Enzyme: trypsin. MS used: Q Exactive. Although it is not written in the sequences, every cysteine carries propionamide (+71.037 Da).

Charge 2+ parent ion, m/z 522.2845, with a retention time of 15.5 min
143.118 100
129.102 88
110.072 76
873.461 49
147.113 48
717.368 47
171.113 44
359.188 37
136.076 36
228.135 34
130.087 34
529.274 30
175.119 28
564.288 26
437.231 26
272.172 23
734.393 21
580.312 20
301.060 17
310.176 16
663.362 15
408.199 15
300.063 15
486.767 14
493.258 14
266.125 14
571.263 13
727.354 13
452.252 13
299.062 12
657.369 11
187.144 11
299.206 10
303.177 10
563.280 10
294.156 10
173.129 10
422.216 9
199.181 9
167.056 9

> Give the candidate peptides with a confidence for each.
AVGVHQAAYK
How sure: 0.99
Other contenders: none

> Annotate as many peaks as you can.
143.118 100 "a2"
129.102 88 "y1-H2O"
110.072 76 "imm(H)"
873.461 49 "y8"
147.113 48 "y1"
717.368 47 "y6"
171.113 44 "b2"
359.188 37 "y6²⁺"
136.076 36 "imm(Y)"
228.135 34 "b3"
130.087 34 "y1-NH3"
529.274 30 "unknown"
175.119 28 "unknown"
564.288 26 "unknown"
437.231 26 "y8²⁺"
272.172 23 "unknown"
734.393 21 "b8"
580.312 20 "y5"
301.060 17 "unknown"
310.176 16 "y2"
663.362 15 "b7"
408.199 15 "internal HQAA"
300.063 15 "unknown"
486.767 14 "y9²⁺"
493.258 14 "unknown"
266.125 14 "internal HQ"
571.263 13 "unknown"
727.354 13 "unknown"
452.252 13 "y4"
299.062 12 "unknown"
657.369 11 "unknown"
187.144 11 "unknown"
299.206 10 "unknown"
303.177 10 "unknown"
563.280 10 "y5-NH3"
294.156 10 "internal GVH"
173.129 10 "unknown"
422.216 9 "internal GVHQ"
199.181 9 "unknown"
167.056 9 "unknown"

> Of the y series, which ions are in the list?
y1, y2, y4, y5, y6, y8 and y9.